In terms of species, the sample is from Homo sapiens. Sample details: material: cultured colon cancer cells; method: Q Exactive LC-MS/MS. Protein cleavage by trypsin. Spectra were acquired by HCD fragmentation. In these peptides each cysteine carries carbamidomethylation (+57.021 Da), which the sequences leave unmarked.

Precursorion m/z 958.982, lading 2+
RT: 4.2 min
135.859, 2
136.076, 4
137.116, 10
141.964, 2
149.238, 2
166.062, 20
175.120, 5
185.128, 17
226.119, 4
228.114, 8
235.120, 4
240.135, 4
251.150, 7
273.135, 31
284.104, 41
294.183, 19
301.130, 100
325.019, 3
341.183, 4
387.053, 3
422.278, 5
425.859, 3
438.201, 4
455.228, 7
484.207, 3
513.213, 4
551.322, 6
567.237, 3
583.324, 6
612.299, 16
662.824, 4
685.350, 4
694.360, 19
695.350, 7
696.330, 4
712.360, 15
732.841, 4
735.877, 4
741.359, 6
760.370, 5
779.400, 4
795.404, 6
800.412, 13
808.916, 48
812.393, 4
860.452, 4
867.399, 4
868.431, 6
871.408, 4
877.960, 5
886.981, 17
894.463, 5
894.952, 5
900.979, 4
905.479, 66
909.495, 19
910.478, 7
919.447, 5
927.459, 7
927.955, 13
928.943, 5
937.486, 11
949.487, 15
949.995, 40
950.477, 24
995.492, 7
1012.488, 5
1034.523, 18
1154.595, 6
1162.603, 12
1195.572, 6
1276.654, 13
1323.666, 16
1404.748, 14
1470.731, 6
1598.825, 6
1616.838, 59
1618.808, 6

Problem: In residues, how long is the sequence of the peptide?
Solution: Residues: 16.

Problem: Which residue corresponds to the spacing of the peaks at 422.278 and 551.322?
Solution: Here the gap is 129.044, a match for glutamate (E) with its residue mass of 129.043.

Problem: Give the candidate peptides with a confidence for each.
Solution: YHPDKNKEPGAEEKFK, 0.99

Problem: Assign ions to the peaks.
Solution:
mz,ion
294.18,y(2)
422.28,y(3)
551.32,y(4)
905.48,y(8)
1034.52,y(9)
1162.60,y(10)
1276.65,y(11)
1404.75,y(12)
1616.84,y(14)
808.92,y(14)^2
301.13,b(2)
513.21,b(4)
1012.49,b(8)
812.39,b(14)^2
694.36,y(12)-NH3^2
1598.83,y(14)-H2O
800.41,y(14)-NH3^2
868.43,y(15)-H2O^2
273.14,a(2)
950.48,p-NH3^2
226.12,int(PGA)
235.12,int(HP)
341.18,int(PDK)
455.23,int(PDKN)
484.21,int(PGAEE)
583.32,int(PDKNK)
612.30,int(PGAEEK)
712.36,int(PDKNKE)
136.08,immonium Y

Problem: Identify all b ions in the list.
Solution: b2, b4, b8 and b14.

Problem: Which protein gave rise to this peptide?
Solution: DnaJ homolog subfamily B member 1 (DNAJB1, P25685), residues 31 to 46.